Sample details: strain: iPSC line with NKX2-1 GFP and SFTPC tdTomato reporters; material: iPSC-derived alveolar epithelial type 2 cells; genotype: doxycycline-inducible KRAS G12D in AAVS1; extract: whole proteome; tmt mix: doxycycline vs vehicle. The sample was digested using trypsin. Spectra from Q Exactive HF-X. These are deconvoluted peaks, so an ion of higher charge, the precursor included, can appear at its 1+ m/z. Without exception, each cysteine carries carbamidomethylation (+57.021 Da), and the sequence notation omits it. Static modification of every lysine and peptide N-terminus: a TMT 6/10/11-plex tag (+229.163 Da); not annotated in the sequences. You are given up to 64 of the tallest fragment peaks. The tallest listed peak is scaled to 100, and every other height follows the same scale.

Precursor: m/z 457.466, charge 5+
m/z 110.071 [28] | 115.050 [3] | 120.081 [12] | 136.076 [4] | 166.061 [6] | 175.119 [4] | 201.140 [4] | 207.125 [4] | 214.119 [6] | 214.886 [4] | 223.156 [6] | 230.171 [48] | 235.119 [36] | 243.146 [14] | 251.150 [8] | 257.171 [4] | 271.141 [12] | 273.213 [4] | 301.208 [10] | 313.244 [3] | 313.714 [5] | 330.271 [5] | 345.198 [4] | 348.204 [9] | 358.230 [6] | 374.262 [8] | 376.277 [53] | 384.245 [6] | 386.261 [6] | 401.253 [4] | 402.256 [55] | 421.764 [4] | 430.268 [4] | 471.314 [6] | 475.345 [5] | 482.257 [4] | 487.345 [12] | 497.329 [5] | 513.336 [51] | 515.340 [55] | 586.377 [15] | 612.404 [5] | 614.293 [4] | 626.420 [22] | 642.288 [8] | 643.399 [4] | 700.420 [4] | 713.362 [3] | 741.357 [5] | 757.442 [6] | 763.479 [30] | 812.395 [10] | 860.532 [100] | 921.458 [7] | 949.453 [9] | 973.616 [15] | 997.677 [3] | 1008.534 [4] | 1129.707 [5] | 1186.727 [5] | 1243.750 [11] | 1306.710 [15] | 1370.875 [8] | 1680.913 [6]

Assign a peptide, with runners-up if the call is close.
DHCVAHKLFNNLK (0.99)

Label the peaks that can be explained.
376.277 = y1, 345.198 = b1, 482.257 = b2, 642.288 = b3, 741.357 = b4, 812.395 = b5, 949.453 = b6, 1306.710 = b7, 1680.913 = b10, 586.377 = y3-NH3, 700.420 = y4-NH3, 614.293 = a3, 713.362 = a4, 921.458 = a6, 110.071 = imm. H, 120.081 = imm. F, 230.171 = intact tag

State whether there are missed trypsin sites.
It contains 1, located after K7.